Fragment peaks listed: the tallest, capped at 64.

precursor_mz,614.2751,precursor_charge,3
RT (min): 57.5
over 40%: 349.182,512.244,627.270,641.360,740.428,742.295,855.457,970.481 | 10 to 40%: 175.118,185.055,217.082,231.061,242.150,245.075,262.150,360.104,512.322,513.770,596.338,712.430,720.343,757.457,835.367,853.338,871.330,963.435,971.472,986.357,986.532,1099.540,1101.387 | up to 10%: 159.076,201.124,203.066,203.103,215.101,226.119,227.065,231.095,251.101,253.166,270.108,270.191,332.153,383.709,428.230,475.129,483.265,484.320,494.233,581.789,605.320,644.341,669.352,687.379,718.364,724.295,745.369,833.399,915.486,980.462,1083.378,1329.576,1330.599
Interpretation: IRLEEVDDEDDYSSR
Reliability: 0.99
Precursor error: -4.8 ppm; Intensity explained: 69%; Bond coverage: 12 of 14; Residues whose order the peaks leave open: I1-R2, L3-E4
Fragment ions:
175.12 → y1
203.07 → internal DD-CO
215.10 → internal VD
217.08 → internal DE-CO
227.07 → internal DE-H2O
231.06 → internal DD
245.08 → internal DE
251.10 → internal YS
253.17 → b2-NH3
262.15 → y2
270.19 → b2
332.15 → y3-NH3
349.18 → y3
360.10 → internal DDE
428.23 → b7++
475.13 → internal DDED
484.32 → a4
494.23 → y4-H2O
512.24 → y4
512.32 → b4
627.27 → y5
641.36 → b5
712.43 → a6
740.43 → b6
742.30 → y6
855.46 → b7
970.48 → b8
1083.38 → y9-H2O
1101.39 → y9
1329.58 → b11

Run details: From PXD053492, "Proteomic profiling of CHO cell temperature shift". The sample comes from Cricetulus griseus. Sample conditions: strain: CHO-K1 (monoclonal antibody producing); material: cells; medium: SFM-II; treatment: temperature shift to 31 °C. Enzyme used for proteolysis: trypsin. Instrument = Orbitrap Eclipse; fragmentation = HCD.